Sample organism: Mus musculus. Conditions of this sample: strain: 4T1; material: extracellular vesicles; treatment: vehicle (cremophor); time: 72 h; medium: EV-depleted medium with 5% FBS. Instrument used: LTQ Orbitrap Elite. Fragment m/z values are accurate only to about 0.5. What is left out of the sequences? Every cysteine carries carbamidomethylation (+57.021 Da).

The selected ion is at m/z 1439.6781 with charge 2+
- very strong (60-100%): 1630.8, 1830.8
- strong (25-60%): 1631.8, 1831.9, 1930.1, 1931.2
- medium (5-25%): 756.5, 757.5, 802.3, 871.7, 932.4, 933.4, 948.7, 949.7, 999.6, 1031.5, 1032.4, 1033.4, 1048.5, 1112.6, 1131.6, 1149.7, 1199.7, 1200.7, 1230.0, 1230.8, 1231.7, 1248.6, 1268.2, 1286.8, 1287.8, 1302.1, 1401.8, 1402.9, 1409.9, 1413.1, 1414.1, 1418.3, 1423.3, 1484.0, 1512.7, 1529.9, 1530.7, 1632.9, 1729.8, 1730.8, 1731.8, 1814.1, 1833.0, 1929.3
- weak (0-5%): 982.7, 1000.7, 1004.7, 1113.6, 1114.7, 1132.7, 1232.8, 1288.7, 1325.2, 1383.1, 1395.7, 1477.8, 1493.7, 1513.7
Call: no confident match